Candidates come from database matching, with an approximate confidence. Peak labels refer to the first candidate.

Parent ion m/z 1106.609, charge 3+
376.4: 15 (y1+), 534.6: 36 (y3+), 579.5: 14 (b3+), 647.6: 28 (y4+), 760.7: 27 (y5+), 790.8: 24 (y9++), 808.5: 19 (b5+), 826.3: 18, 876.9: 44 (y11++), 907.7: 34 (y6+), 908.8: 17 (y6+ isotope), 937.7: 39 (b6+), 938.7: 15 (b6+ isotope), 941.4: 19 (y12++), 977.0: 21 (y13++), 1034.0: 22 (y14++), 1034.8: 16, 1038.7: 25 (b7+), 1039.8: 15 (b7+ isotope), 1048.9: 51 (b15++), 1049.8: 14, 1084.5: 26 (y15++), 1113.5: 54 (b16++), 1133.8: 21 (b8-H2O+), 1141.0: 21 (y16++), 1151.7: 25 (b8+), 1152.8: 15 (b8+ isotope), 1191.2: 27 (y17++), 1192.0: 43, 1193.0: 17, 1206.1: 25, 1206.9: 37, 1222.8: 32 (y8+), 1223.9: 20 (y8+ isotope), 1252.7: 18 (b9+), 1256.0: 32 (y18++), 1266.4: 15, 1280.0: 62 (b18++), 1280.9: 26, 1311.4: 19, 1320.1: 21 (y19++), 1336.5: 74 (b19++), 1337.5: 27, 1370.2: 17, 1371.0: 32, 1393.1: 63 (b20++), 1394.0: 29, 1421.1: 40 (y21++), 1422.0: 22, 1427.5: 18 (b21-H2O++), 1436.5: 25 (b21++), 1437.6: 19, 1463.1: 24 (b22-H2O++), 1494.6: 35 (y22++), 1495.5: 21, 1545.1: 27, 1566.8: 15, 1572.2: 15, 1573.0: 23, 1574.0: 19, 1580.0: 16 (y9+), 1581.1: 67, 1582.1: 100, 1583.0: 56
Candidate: [TMT6plex]-TFTTQETITNAETAK[TMT6plex]EWFLLSAK[TMT6plex] - 99%
PTMs: a TMT 6/10/11-plex tag on the N-terminus, a TMT 6/10/11-plex tag on K15 and a TMT 6/10/11-plex tag on K23
Calculated monoisotopic mass: 3316.8163 Da
Share of listed intensity explained: 61%
Cleavages seen: 21 of 22
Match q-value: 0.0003
Protein match: Glucose-6-phosphate isomerase (GPI, Q3ZBD7)
Location: 212-234

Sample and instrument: Organisms in this study: Homo sapiens and Bos taurus. Conditions of this sample: material: eye lens; extract: tryptic peptides, high-pH reversed-phase fraction; fraction: 4. The proteins were cleaved with trypsin. Note that the data were acquired on Orbitrap Fusion Lumos with CID fragmentation. Fragment tolerance: 0.5 m/z.